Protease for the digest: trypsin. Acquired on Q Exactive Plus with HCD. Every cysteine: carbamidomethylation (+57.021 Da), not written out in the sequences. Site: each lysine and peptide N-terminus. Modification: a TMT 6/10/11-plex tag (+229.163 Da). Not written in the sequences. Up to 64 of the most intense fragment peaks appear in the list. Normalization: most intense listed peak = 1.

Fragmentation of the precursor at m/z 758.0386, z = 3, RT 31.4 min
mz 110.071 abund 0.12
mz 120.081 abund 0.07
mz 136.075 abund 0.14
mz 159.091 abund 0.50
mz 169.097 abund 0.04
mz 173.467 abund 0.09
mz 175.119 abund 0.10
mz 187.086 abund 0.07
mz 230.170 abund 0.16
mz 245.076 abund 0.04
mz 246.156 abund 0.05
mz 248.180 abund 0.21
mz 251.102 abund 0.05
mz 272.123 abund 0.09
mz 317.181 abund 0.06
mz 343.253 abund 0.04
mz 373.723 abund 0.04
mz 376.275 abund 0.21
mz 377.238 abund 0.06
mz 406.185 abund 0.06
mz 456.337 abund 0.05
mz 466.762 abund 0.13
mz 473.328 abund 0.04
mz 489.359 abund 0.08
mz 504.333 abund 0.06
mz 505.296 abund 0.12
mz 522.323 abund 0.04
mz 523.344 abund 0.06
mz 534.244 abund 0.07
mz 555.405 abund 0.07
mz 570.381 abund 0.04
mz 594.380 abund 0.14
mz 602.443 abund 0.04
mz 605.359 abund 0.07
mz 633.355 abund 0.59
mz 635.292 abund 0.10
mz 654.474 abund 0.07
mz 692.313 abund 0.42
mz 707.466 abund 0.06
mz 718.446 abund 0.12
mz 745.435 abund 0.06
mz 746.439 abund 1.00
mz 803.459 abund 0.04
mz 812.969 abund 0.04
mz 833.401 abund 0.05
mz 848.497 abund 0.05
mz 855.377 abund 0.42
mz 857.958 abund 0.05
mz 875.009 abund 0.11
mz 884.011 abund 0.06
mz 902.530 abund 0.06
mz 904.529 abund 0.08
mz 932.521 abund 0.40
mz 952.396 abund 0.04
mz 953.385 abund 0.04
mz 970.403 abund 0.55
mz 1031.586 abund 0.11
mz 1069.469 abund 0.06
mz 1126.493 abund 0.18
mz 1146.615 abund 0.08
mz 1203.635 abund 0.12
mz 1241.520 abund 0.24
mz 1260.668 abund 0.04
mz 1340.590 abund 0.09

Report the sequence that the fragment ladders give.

With a charge of 3+, the precursor at m/z 758.0386 amounts to 2271.094 Da as a neutral molecule.

y ions, from the C-terminus, starting at water plus a proton (19.018):
y1 175.119: +156.101 = R
y2 246.156: +71.037 = A
y3 406.185: +160.029 = C(+57.02)
y4 534.244: +128.059 = Q
y5 635.292: +101.048 = T
y6 692.313: +57.021 = G
y7 855.377: +163.064 = Y
y8 970.403: +115.026 = D
y9 1069.469: +99.066 = V
y10 1126.493: +57.024 = G
y11 1241.520: +115.027 = D
y12 1340.590: +99.070 = V
Gap from the last y ion to MH+: 931.51 = a gap that this step does not resolve

With a proton (1.007) as the starting point, the b ladder from the N-terminus reads:
b1 377.238: +376.231 = F with the terminal +229.16
b2 505.296: +128.058 = Q
b3 633.355: +128.059 = Q
b4 746.439: +113.084 = L/I
b5 932.521: +186.082 = W
b6 1031.586: +99.065 = V
b7 1146.615: +115.029 = D
b8 1203.635: +57.020 = G

The match is FQQLWVDGVDYGTQCAR (calculated mass 2271.095 Da). Telling L from I takes more than these masses.

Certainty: 0.99
Ion assignments: 120.081 -> imm(F), 136.075 -> imm(Y), 159.091 -> imm(W), 175.119 -> y1, 230.170 -> whole tag, 246.156 -> y2, 272.123 -> int VDG, 377.238 -> b1, 406.185 -> y3, 505.296 -> b2, 534.244 -> y4, 605.359 -> a3, 633.355 -> b3, 635.292 -> y5, 692.313 -> y6, 718.446 -> a4, 746.439 -> b4, 855.377 -> y7, 904.529 -> a5, 932.521 -> b5, 952.396 -> y8-H2O, 953.385 -> y8-NH3, 970.403 -> y8, 1031.586 -> b6, 1069.469 -> y9, 1126.493 -> y10, 1146.615 -> b7, 1203.635 -> b8, 1241.520 -> y11, 1340.590 -> y12